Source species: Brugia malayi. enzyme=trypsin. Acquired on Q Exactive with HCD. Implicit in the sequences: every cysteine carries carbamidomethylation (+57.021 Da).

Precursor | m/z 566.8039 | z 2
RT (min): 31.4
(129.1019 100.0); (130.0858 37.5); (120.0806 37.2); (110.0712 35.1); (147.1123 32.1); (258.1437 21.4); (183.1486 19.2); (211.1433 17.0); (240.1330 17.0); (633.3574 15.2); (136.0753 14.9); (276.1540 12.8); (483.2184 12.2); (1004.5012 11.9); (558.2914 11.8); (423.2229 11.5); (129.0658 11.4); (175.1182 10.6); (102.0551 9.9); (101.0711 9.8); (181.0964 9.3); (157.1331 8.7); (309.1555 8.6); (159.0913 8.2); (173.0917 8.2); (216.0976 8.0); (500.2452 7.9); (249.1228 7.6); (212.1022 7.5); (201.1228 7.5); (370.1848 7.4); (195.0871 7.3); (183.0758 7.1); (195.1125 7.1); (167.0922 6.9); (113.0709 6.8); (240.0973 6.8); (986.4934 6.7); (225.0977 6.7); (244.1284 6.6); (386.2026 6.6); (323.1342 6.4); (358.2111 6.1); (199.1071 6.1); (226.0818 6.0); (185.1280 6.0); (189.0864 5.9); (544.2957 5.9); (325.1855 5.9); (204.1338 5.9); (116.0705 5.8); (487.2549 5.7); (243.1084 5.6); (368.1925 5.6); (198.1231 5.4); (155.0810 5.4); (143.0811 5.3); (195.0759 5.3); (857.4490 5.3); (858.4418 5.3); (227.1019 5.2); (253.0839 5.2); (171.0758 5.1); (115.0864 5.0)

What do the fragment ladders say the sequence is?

Precursor m/z 566.8039, charge 2+, neutral mass 1131.593 Da.

y ladder from the C-terminus, baseline water + proton = 19.018:
y1 147.1123: +128.0945 = K
y2 276.1540: +129.0417 = E
y3 423.2229: +147.0689 = F
y5 633.3574: +210.1345 = a gap that may be L/I + P (this step gives no order)
y? 1004.5012: +371.1438 = an unresolved gap
From the last y ion to the whole peptide (MH+): 128.10 = K

In the b series, reading runs from the N-terminus and begins at a proton (1.007):
b2 258.1437: +257.1364 = a gap that may be A + W, or E + K, or R + T (this step gives no order)
b3 386.2026: +128.0589 = Q
b4 500.2452: +114.0426 = N
b? 857.4490: +357.2038 = an unresolved gap
b? 986.4934: +129.0444 = E
From the last b ion to the whole peptide (MH+ - H2O): 128.10 = K

Given the precursor mass, the b ion at 258.1437 and the y ion at 1004.5012 break bonds that are 129.04 apart: E

Partial sequence: KEQN<210.1345>FEK.

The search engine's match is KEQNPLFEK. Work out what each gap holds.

210.1345 = PL (calculated 210.137)
Peptide mass: 1131.592 Da (calculated).

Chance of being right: 99%
Peak assignments:
m/z 147.11: y1 +K
m/z 276.15: y2 +E
m/z 423.22: y3 +F
m/z 633.36: y5 +PL
m/z 1004.50: y8 +EQN
m/z 258.14: b2 +KE
m/z 386.20: b3 +Q
m/z 500.25: b4 +N
m/z 857.45: b7 +PLF
m/z 986.49: b8 +E
m/z 129.10: y1-H2O
m/z 130.09: y1-NH3
m/z 240.13: b2-H2O
m/z 368.19: b3-H2O
m/z 483.22: b4-NH3
m/z 358.21: a3
m/z 558.29: prec-NH3++
m/z 325.19: internal NPL
m/z 487.25: internal PLFE
m/z 101.07: imm. Q
m/z 102.06: imm. E
m/z 120.08: imm. F